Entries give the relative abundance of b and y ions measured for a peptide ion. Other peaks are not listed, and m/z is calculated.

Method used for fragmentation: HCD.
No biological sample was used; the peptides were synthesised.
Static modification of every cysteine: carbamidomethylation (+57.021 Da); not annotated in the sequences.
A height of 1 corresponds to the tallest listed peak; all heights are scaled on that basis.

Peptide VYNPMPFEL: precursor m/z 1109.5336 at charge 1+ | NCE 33
```
{263.139, 0.22} b2
{377.182, 0.52} b3
{408.213, 0.15} y3
{474.235, 0.32} b4
{505.266, 1.00} y4
{636.306, 0.16} y5
```

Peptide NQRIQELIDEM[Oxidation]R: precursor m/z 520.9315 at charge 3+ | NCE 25
```
{175.119, 0.03} y1
{200.109, 0.01} b3++
{243.109, 0.05} b2
{283.616, 0.02} y4++
{320.680, 0.11} b5++
{322.154, 0.06} y2
{340.158, 0.17} y5++
{385.201, 0.38} b6++
{396.700, 0.05} y6++
{399.210, 0.06} b3
{441.743, 0.24} b7++
{451.197, 0.14} y3
{461.221, 0.01} y7++
{498.285, 0.05} b8++
{512.294, 0.12} b4
{566.224, 1.00} y4
{581.792, 0.01} y9++
{640.353, 0.12} b5
{659.843, 0.26} y10++
{679.308, 0.79} y5
{723.872, 0.07} y11++
{769.395, 0.48} b6
{792.392, 0.15} y6
{882.479, 0.36} b7
{921.435, 0.12} y7
{995.563, 0.01} b8
```

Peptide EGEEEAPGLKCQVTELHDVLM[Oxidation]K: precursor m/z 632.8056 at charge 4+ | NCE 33
```
{147.113, 0.13} y1
{187.071, 0.13} b2
{294.148, 0.11} y2
{316.114, 0.06} b3
{379.697, 0.13} y6++
{407.232, 0.04} y3
{436.239, 0.12} y7++
{445.157, 0.02} b4
{500.760, 0.02} y8++
{506.301, 0.07} y4
{539.609, 0.04} y13+++
{551.284, 0.08} y9++
{574.199, 0.01} b5
{577.304, 0.02} y14+++
{596.311, 0.10} y15+++
{600.818, 0.04} y10++
{621.328, 0.14} y5
{628.662, 1.00} y16+++
{652.341, 0.35} y17+++
{664.848, 0.02} y11++
{695.355, 0.11} y18+++
{738.370, 0.06} y19+++
{744.863, 0.06} y12++
{758.387, 0.13} y6
{800.391, 0.03} y21+++
{808.910, 0.06} y13++
{865.452, 0.03} y14++
{871.471, 0.04} y7
{893.963, 0.05} y15++
{942.490, 0.10} y16++
{1000.513, 0.04} y8
{1101.561, 0.06} y9
{1200.629, 0.01} y10
```

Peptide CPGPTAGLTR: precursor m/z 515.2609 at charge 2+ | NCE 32
```
{175.119, 0.14} y1
{258.091, 0.12} b2
{276.167, 0.04} y2
{315.112, 0.34} b3
{358.208, 0.31} y7++
{386.719, 0.06} y8++
{389.251, 0.03} y3
{435.246, 0.55} y9++
{446.272, 0.38} y4
{517.309, 0.30} y5
{618.357, 0.27} y6
{715.410, 0.65} y7
{772.431, 1.00} y8
{869.484, 0.13} y9
```

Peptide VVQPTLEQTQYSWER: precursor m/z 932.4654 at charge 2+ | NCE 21
```
{175.119, 0.07} y1
{199.144, 0.14} b2
{327.203, 0.56} b3
{490.241, 0.07} y3
{577.273, 0.10} y4
{638.387, 0.11} b6
{740.336, 0.08} y5
{767.430, 0.07} b7
{769.368, 1.00} y12++
{833.397, 0.58} y13++
{868.395, 0.08} y6
{969.442, 0.11} y7
{1097.501, 0.10} y8
{1226.544, 0.20} y9
{1339.628, 0.09} y10
{1537.728, 0.77} y12
```

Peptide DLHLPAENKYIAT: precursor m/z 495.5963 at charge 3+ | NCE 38
```
{120.066, 0.55} y1
{191.103, 0.09} y2
{229.118, 0.01} b2
{240.134, 0.01} b4++
{288.661, 0.02} b5++
{366.177, 1.00} b3
{388.701, 0.01} b7++
{479.261, 0.47} b4
{509.769, 0.01} b9++
{576.314, 0.03} b5
{591.301, 0.04} b10++
{595.345, 0.01} y5
{647.351, 0.08} b6
{709.388, 0.01} y6
{776.394, 0.05} b7
{890.437, 0.04} b8
{1018.532, 0.02} b9
```

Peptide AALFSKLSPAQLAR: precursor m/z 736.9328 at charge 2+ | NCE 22
```
{143.081, 0.01} b2
{175.119, 0.11} y1
{246.156, 0.05} y2
{256.166, 0.30} b3
{359.240, 0.04} y3
{403.234, 0.16} b4
{490.266, 0.19} b5
{492.303, 0.06} y9++
{535.819, 0.18} y10++
{609.354, 0.36} y11++
{618.361, 0.21} b6
{655.389, 0.54} y6
{665.896, 0.27} y12++
{701.414, 0.04} y13++
{731.445, 0.57} b7
{742.421, 1.00} y7
{818.477, 0.31} b8
{855.505, 0.72} y8
{983.600, 0.14} y9
{986.567, 0.01} b10
{1070.632, 0.21} y10
{1114.625, 0.02} b11
{1217.700, 0.05} y11
{1227.710, 0.02} b12
{1298.747, 0.03} b13
```

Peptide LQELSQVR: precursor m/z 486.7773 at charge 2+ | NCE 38
```
{175.119, 0.37} y1
{242.150, 0.42} b2
{274.187, 0.06} y2
{371.193, 0.08} b3
{402.246, 0.06} y3
{489.278, 0.34} y4
{602.362, 0.37} y5
{731.405, 1.00} y6
{859.463, 0.12} y7
```

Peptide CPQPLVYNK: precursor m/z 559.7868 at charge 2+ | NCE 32
```
{147.113, 0.49} y1
{258.091, 0.19} b2
{261.156, 0.28} y2
{367.216, 0.03} y6++
{386.149, 0.52} b3
{424.219, 0.43} y3
{479.771, 0.16} y8++
{523.287, 0.15} y4
{596.286, 0.11} b5
{636.372, 0.08} y5
{695.354, 0.16} b6
{733.424, 1.00} y6
{858.418, 0.13} b7
{861.483, 0.06} y7
{958.536, 0.06} y8
{972.461, 0.06} b8
```

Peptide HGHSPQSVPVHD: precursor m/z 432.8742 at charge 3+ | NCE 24
```
{166.577, 0.01} b3++
{195.088, 0.07} b2
{210.093, 0.06} b4++
{234.116, 0.10} y4++
{258.619, 0.04} b5++
{271.104, 0.68} y2
{283.650, 0.02} y5++
{322.649, 0.70} b6++
{332.147, 0.10} b3
{366.165, 0.45} b7++
{370.172, 0.06} y3
{415.699, 0.32} b8++
{419.179, 0.31} b4
{439.722, 0.46} y8++
{464.225, 0.23} b9++
{467.225, 1.00} y4
{483.238, 0.06} y9++
{513.759, 0.15} b10++
{516.231, 0.03} b5
{566.293, 0.15} y5
{580.278, 0.03} y11++
{644.290, 0.06} b6
{653.325, 0.45} y6
{731.322, 0.09} b7
{781.384, 0.06} y7
{830.390, 0.14} b8
{878.437, 0.03} y8
```